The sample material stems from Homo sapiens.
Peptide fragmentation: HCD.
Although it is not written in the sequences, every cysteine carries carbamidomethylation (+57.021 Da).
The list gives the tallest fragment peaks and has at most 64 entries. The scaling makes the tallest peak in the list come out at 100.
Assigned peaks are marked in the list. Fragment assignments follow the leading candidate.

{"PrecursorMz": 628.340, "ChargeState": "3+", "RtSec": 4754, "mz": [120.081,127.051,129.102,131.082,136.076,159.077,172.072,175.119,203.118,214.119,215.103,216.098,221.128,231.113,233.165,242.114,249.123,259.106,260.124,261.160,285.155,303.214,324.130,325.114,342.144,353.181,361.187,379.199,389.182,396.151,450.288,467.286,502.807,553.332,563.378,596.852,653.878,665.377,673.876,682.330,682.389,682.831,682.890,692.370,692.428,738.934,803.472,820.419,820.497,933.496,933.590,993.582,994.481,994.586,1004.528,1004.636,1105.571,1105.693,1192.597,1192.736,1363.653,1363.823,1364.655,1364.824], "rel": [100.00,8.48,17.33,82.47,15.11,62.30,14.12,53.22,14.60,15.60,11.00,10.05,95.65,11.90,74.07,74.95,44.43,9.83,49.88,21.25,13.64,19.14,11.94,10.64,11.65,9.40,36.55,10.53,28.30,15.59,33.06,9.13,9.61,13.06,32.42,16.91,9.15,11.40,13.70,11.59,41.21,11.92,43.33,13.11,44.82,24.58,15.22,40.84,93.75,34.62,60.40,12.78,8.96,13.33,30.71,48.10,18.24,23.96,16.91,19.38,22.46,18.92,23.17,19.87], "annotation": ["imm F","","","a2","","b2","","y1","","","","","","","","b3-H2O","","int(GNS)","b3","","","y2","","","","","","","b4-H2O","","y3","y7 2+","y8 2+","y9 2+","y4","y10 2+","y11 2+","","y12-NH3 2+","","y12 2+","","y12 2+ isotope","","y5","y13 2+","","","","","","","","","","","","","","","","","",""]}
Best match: ASTFIGNSTAIQELFKR (very high)
Bonds covered: 14 of 16
Protein: Tubulin beta-6 chain (TUBB6, Q9BUF5)
Organism: Homo sapiens
Order not shown by the fragments: A1-S2, I11-Q12